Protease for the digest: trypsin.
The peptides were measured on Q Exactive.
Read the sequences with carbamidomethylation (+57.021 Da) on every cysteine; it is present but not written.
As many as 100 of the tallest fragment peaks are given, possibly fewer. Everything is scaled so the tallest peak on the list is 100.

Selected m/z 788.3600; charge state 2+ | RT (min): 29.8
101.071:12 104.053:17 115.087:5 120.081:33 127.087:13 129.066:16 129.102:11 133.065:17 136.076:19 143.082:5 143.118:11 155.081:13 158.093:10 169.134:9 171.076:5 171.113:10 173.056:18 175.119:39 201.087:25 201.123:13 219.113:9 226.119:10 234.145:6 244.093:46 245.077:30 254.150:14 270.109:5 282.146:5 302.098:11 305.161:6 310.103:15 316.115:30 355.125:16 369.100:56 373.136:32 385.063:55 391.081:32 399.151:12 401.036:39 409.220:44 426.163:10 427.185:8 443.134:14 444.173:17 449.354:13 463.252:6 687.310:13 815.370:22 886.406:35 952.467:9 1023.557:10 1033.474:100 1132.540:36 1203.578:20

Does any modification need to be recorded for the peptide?
None.

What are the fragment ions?
101.071 [a2]; 120.081 [immonium F]; 129.066 [b2]; 136.076 [immonium Y]; 143.118 [internal AV-CO]; 158.093 [y1-NH3]; 171.113 [internal AV]; 173.056 [internal GD]; 175.119 [y1]; 201.087 [internal EA]; 219.113 [internal FA]; 244.093 [b3]; 245.077 [internal DE]; 302.098 [internal GDE]; 305.161 [y2-NH3]; 316.115 [internal DEA]; 355.125 [b4-H2O]; 373.136 [b4]; 409.220 [y3]; 426.163 [b5-H2O]; 444.173 [b5]; 687.310 [y5]; 815.370 [y6]; 886.406 [y7]; 1033.474 [y8]; 1132.540 [y9]; 1203.578 [y10]

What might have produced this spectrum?
AGDEAVFAQYDSFR
Match confidence: very high
Lower-ranked matches: none close

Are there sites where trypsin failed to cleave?
Zero missed sites.

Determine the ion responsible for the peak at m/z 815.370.
The ion at m/z 815.370 is y6, corresponding to the last 6 residues (QYDSFR), charge 1+.